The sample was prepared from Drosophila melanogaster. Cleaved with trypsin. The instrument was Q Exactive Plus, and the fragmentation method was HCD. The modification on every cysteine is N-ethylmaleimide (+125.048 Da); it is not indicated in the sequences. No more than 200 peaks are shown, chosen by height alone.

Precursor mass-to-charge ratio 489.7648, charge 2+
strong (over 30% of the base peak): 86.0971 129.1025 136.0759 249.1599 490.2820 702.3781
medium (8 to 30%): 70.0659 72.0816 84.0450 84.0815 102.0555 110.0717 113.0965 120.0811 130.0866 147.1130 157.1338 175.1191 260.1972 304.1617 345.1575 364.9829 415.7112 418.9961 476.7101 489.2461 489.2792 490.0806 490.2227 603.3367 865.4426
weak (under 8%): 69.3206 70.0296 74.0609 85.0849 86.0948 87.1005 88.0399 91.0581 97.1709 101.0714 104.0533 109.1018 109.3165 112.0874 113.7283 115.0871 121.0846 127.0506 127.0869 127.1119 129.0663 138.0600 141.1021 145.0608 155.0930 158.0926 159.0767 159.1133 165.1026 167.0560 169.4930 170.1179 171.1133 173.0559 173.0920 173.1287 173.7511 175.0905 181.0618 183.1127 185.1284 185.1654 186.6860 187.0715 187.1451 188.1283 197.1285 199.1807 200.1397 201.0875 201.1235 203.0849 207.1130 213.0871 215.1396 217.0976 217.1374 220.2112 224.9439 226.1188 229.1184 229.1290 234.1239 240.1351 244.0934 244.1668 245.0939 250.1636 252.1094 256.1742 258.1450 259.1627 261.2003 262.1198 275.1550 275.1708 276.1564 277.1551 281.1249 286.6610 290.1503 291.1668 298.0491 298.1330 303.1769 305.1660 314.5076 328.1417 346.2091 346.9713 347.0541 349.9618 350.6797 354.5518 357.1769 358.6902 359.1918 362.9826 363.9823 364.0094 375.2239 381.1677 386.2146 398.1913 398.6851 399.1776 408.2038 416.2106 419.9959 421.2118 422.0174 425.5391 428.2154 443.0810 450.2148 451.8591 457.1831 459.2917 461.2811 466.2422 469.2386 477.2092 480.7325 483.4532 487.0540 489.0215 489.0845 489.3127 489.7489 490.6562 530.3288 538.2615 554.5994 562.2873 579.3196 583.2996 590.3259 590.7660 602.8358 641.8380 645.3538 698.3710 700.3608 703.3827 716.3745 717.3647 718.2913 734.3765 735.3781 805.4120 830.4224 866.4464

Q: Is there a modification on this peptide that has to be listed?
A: No reportable modification.

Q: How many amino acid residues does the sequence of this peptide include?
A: 9 residues in total.

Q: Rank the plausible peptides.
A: LYGDALAQK [very strong]

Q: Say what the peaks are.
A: 84.0450 (imm(Q-NH3)); 84.0815 (imm(K-NH3)); 85.0849 (imm(K-NH3) 13C); 86.0971 (imm(L/I)); 87.1005 (imm(L/I) 13C); 88.0399 (imm(D)); 101.0714 (imm(Q)); 129.1025 (y1-H2O); 130.0866 (y1-NH3); 136.0759 (imm(Y)); 147.1130 (y1); 244.0934 (int. GDA); 245.0939 (int. GDA 13C); 249.1599 (a2); 250.1636 (a2 13C); 258.1450 (y2-NH3); 275.1708 (y2); 277.1551 (b2); 346.2091 (y3); 357.1769 (int. GDAL); 459.2917 (y4); 530.3288 (y5); 645.3538 (y6); 702.3781 (y7); 703.3827 (y7 13C); 865.4426 (y8); 866.4464 (y8 13C)

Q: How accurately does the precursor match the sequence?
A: theoretical_mz=489.7664; error=-3.2 ppm.

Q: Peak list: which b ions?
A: b2.